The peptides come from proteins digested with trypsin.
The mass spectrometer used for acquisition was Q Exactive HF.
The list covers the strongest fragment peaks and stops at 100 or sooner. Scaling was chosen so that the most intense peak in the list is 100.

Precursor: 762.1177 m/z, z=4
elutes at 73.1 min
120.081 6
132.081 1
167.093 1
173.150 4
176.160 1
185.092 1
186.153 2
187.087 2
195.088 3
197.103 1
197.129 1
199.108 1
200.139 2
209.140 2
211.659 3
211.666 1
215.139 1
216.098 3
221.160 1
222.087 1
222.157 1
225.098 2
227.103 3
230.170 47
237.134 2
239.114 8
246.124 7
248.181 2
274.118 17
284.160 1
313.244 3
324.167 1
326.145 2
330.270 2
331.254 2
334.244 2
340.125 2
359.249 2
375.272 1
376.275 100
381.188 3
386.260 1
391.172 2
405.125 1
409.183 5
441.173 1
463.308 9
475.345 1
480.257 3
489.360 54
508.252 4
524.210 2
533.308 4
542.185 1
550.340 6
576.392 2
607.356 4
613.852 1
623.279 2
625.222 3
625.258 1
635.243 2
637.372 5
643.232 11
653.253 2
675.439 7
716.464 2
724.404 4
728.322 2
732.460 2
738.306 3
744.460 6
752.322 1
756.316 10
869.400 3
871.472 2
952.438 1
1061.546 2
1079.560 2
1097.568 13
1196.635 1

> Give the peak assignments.
imm. F = 120.081; internal PS = 185.092; internal HS-CO = 197.103; internal VP = 197.129; internal PE-CO = 199.108; internal HV-CO = 209.140; internal LT = 215.139; internal TN = 216.098; internal HS = 225.098; internal PE = 227.103; intact tag = 230.170; internal HV = 237.134; b2 = 239.114; internal SHV = 324.167; b3 = 326.145; internal HSD = 340.125; y1-NH3 = 359.249; y1 = 376.275; internal SDSD = 405.125; internal PSSH = 409.183; b4 = 441.173; y2 = 463.308; internal PSSHV = 508.252; y3-NH3 = 533.308; y3 = 550.340; b6-H2O = 625.222; y4 = 637.372; b6 = 643.232; y5 = 724.404; a7 = 728.322; b7-H2O = 738.306; b7 = 756.316; b8 = 869.400; y6 = 871.472; b9-H2O = 952.438; y8-H2O = 1079.560; y8 = 1097.568; y9 = 1196.635

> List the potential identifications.
1. THSDSDILTNIEDPSSHVPEFSSSSK(+229.16) (99%)

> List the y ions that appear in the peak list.
y1, y2, y3, y4, y5, y6, y8 and y9.

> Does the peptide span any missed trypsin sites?
Zero.

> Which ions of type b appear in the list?
b2, b3, b4, b6, b7 and b8.